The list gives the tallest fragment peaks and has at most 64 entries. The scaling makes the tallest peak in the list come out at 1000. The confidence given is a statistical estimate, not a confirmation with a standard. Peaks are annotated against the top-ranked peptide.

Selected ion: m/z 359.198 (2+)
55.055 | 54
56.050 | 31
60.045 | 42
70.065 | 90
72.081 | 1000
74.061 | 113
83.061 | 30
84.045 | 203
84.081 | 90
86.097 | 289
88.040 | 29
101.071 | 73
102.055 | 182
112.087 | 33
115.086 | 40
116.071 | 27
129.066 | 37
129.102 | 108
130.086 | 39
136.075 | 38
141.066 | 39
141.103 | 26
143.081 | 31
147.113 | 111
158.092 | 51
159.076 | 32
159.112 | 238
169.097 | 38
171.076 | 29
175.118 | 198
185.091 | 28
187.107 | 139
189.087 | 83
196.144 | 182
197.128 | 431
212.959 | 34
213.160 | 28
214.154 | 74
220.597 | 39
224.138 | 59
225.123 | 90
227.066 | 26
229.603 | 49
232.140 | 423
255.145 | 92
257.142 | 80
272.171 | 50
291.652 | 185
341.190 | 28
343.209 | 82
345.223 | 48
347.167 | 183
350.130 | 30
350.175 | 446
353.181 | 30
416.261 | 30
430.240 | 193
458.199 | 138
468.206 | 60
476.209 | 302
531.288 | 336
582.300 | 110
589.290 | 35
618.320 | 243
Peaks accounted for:
| m/z | ion |
|---|---|
| 60.045 | immonium S |
| 70.065 | immonium P |
| 72.081 | immonium V |
| 74.061 | immonium T |
| 112.087 | immonium R-NH3 |
| 158.092 | y1-NH3 |
| 159.112 | a2 |
| 169.097 | b2-H2O |
| 175.118 | y1 |
| 187.107 | b2 |
| 255.145 | y2-NH3 |
| 257.142 | y5-H2O++ |
| 272.171 | y2 |
| 343.209 | y3 |
| 430.240 | y4 |
| 531.288 | y5 |
| 618.320 | y6 |
Shortlist: {"VSTSAPR": "high, 99%"}
PTMs: none
Chemical formula: C29H52N10O11
Share of listed intensity explained: 39%
Backbone bonds with an ion: 6 of 6
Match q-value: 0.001
Neutral mass: 716.381 Da
Residues the ladder does not order: none

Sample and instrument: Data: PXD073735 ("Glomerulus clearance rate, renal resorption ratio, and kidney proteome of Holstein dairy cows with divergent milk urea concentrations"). organism=Bos taurus. Enzyme: trypsin. Measured on Q Exactive HF.